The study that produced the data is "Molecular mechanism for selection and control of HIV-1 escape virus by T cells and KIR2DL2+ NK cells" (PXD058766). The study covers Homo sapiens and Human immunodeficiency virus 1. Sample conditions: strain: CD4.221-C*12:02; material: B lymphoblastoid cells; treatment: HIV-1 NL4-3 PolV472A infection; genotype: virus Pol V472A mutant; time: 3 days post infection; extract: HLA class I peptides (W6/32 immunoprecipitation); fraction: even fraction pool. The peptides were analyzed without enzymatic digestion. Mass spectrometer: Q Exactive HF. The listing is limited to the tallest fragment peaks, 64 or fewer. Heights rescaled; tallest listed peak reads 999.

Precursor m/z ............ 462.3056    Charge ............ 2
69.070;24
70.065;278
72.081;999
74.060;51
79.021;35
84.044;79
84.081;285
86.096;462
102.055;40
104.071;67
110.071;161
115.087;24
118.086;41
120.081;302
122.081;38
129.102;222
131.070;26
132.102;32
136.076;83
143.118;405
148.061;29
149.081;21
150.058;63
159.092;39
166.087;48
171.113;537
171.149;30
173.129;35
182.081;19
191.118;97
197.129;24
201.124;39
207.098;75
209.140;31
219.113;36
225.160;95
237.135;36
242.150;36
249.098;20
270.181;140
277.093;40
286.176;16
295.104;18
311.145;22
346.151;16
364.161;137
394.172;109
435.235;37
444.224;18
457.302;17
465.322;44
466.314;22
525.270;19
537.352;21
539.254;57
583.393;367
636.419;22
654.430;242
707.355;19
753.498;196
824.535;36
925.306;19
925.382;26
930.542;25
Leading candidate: VAVAPRLVV
ID confidence: very high
PTMs: none | Chemical formula: C43H78N12O10 | Error: +0.3 ppm | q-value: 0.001 | Protein: Peroxisomal leader peptide-processing protease (TYSND1, Q2T9J0) | Order not fixed by the main ion series: P5-V8
Matched peaks: 70.065 is P immonium; 72.081 is V immonium; 86.096 is L/I immonium; 118.086 is y1; 143.118 is a2; 171.113 is b2; 242.150 is AVA internal; 270.181 is b3; 466.314 is PRLV internal; 583.393 is y5; 654.430 is y6; 753.498 is y7; 824.535 is y8